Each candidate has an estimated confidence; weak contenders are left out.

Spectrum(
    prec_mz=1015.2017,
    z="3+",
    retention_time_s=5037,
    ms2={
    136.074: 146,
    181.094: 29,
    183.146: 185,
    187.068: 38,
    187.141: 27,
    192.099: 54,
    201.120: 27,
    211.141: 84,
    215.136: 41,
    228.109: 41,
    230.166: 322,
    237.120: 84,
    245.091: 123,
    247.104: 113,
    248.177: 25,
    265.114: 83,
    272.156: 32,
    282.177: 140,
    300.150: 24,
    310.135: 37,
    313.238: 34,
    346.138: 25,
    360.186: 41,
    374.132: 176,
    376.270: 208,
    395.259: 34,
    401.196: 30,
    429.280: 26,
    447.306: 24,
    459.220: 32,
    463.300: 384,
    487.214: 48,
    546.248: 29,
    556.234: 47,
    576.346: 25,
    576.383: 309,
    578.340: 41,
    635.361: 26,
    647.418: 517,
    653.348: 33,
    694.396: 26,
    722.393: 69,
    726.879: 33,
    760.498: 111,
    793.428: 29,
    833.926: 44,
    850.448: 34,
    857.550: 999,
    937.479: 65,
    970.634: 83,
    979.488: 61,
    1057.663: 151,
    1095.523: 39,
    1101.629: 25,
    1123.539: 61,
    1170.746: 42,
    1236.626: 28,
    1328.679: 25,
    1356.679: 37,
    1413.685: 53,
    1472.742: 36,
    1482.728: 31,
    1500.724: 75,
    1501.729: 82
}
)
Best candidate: YTLGESQGYK(tmt)GSPM(ox)EISLPIALSK(tmt)
Reliability: very high, 98%
Calculated monoisotopic mass: 3042.6353 Da; Matched intensity: 85%; Cleavages seen: 13 of 23; Source protein: Leukotriene A-4 hydrolase (Lta4h, P24527); Location: 74-97; Species: Mus musculus; Observed mass: 3042.583 Da; Residues the ladder does not order: Y1-T2, L3-K10, P13-E15
Ion assignments: 376.270 [y1]; 463.300 [y2]; 576.383 [y3]; 647.418 [y4]; 760.498 [y5]; 857.550 [y6]; 429.280 [y6++]; 970.634 [y7]; 1057.663 [y8]; 1170.746 [y9]; 265.114 [b2]; 1356.679 [b10]; 1413.685 [b11]; 1500.724 [b12]; 247.104 [b2-H2O]; 360.186 [b3-H2O]; 546.248 [b5-H2O]; 1482.728 [b12-H2O]; 237.120 [a2]; 1328.679 [a10]; 1472.742 [a12]; 183.146 [LP-CO internal]; 187.068 [GE internal]; 187.141 [TL-CO internal]; 201.120 [IS internal]; 211.141 [LP internal]; 215.136 [TL internal]; 245.091 [PM(ox) internal]; 272.156 [TLG internal]; 282.177 [PIA internal]; 300.150 [LGE internal]; 374.132 [PM(ox)E internal]; 395.259 [LPIA internal]; 401.196 [TLGE internal]; 487.214 [PM(ox)EI internal]; 578.340 [GYK(tmt) internal]; 635.361 [GYK(tmt)G internal]; 136.074 [immonium Y]; 230.166 [cleaved tag]; 1501.729 [b12 isotope]

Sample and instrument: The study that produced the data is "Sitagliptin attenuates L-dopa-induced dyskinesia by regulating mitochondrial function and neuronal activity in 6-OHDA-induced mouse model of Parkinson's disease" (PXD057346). Sample species: Mus musculus. Protein cleavage by trypsin. Fragmentation by HCD; spectra measured on Orbitrap Exploris 240.